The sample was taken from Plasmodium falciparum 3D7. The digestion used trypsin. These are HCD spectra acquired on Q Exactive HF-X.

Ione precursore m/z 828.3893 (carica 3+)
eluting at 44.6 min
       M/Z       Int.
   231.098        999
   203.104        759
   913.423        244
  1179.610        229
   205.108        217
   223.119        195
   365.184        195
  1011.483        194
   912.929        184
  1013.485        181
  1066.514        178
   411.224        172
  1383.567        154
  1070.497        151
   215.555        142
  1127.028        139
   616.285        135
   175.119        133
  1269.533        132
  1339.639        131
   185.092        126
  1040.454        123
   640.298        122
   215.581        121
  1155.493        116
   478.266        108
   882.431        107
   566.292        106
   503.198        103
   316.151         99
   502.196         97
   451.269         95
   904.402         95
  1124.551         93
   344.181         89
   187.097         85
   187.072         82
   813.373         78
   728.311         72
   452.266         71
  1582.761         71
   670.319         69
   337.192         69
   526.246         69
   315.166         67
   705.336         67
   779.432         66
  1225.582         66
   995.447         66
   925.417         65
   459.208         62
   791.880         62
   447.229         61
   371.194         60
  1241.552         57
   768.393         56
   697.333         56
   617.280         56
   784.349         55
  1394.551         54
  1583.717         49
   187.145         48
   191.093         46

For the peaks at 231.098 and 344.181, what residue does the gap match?
Gap: 113.083 | Match: leucine or isoleucine (L/I) | Residue mass: 113.084

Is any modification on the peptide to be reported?
No.

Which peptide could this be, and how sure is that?
TELDSLNQNENTIENKNDYTK
Confidence: 0.99

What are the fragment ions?
411.224	y3
526.246	y4
640.298	y5
768.393	y6
882.431	y7
1011.483	y8
1124.551	y9
1225.582	y10
1339.639	y11
670.319	y11^2
1582.761	y13
791.880	y13^2
912.929	y15^2
1070.497	y18^2
1127.028	y19^2
231.098	b2
344.181	b3
459.208	b4
904.402	y15-NH3^2
1241.552	b11-NH3
1583.717	b14-H2O
913.423	b16-H2O^2
203.104	a2
315.166	internal SLN
316.151	internal LDS
Further peaks fit a co-eluting peptide: GTINNDNNNMDYLR/2 at m/z 827.37, with y1 175.119, y3 451.269, y4 566.292, y5 697.333, y7 925.417